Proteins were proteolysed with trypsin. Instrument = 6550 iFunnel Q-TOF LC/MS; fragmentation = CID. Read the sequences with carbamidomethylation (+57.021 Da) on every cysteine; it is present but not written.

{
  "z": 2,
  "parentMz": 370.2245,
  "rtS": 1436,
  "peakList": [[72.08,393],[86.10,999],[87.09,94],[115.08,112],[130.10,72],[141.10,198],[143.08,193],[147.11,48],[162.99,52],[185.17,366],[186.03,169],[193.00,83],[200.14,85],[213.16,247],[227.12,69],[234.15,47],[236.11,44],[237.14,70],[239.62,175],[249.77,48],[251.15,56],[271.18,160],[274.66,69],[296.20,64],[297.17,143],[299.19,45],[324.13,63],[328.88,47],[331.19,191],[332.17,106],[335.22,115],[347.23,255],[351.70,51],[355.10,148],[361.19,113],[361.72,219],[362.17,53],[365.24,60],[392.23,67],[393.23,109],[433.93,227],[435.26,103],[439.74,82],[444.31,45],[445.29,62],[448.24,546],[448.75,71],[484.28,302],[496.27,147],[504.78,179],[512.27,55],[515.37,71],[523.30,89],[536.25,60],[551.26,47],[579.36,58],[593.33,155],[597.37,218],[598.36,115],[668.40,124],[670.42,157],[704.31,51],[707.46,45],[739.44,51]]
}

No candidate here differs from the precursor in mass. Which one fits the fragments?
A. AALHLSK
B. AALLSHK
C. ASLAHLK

Best fit: A

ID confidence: 0.90
Fragment ions: 86.10 = Imm-L/I; 115.08 = a2; 143.08 = b2; 234.15 = y2; 297.17 = b6²⁺; 299.19 = y5²⁺; 347.23 = y3; 361.72 = parent-NH3²⁺; 393.23 = b4; 484.28 = y4; 579.36 = y5-H2O; 593.33 = b6; 597.37 = y5; 668.40 = y6